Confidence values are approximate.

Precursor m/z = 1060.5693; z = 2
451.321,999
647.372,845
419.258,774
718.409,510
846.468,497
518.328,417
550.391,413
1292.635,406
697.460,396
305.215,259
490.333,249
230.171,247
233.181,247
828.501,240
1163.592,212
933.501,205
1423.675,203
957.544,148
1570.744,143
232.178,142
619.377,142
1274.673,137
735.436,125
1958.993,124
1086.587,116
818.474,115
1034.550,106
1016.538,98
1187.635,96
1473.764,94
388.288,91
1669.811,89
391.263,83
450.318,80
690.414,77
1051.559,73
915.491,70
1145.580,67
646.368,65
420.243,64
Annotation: 305.215 = tag ion | 391.263 = a1 | 419.258 = b1 | 451.321 = y1 | 490.333 = a2 | 518.328 = b2 | 550.391 = y2 | 619.377 = a3 | 647.372 = b3 | 690.414 = a4 | 697.460 = y3 | 718.409 = b4 | 818.474 = a5 | 828.501 = y4 | 846.468 = b5 | 915.491 = b6-H2O | 933.501 = b6 | 957.544 = y5 | 1016.538 = b7-H2O | 1034.550 = b7 | 1051.559 = parent-H2O++ | 1086.587 = y6 | 1145.580 = b8-H2O | 1163.592 = b8 | 1187.635 = y7 | 1274.673 = y8 | 1292.635 = b9 | 1423.675 = b10 | 1473.764 = y10 | 1570.744 = b11 | 1669.811 = b12
Top candidate: [TMTpro]-NVEAQSTEEMFVK[TMTpro]
How sure: 0.99
Elemental formula: C80[13C]14H152N18[15N]4O30S | Monoisotopic mass: 2119.1117 Da | Precursor mass error: +5.8 ppm | Matched intensity: 87% | Backbone bonds with an ion: 12 of 12 | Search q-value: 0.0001 | Protein match: Leukocyte surface antigen CD47 (Cd47, Q61735) | Residues: 45-57 | Protein's organism: Mus musculus | Measured neutral mass: 2119.124 Da | Order taken from the database: none

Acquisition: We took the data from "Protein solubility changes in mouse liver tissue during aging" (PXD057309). Source species: Mus musculus. Experimental condition: run type: fraction series; material: liver; fraction: 31. Peptides were produced with trypsin as the protease. Spectra from Orbitrap Exploris 480, fragmentation method HCD.